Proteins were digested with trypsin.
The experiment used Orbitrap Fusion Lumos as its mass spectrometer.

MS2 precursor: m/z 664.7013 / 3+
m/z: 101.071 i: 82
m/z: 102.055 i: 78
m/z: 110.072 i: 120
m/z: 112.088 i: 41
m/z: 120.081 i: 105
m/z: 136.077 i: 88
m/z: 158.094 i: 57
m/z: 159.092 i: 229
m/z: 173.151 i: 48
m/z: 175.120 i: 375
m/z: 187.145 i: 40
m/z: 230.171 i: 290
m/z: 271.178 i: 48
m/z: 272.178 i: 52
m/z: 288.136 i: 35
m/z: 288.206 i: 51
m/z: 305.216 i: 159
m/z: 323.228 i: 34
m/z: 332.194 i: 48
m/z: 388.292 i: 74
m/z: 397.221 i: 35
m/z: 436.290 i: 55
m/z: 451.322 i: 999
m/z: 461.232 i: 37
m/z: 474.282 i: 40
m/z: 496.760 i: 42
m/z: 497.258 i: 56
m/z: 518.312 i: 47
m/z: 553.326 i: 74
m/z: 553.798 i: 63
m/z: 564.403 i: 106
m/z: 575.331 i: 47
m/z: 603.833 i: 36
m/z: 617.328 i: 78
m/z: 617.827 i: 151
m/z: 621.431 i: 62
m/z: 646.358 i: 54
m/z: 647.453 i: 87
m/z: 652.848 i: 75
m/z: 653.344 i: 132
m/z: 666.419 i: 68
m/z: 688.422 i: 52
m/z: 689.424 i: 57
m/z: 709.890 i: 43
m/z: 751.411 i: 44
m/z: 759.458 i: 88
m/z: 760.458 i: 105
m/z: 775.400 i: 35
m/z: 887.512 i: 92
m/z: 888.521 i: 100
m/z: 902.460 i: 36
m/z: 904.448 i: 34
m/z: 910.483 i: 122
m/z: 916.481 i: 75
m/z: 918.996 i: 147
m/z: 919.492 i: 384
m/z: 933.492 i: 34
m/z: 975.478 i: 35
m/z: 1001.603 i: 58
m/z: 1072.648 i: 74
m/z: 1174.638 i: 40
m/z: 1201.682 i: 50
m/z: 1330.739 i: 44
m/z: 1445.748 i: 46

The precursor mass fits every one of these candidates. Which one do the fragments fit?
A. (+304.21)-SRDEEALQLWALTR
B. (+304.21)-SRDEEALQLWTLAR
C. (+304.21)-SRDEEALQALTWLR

Best fit: C

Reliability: 99%
Ion assignments: imm Q 101.071 | imm E 102.055 | imm R-NH3 112.088 | y1-NH3+ 158.094 | imm W 159.092 | y1+ 175.120 | y2-NH3+ 271.178 | y2+ 288.206 | intact tag 305.216 | b3++ 332.194 | b5++ 461.232 | y3+ 474.282 | b6++ 496.760 | y4+ 575.331 | b8++ 617.328 | b3-NH3+ 646.358 | b9++ 652.848 | y5+ 688.422 | b11-NH3++ 751.411 | y6+ 759.458 | b4-NH3+ 775.400 | y7+ 887.512 | y7+ isotope 888.521 | b5-NH3+ 904.448 | b6-NH3+ 975.478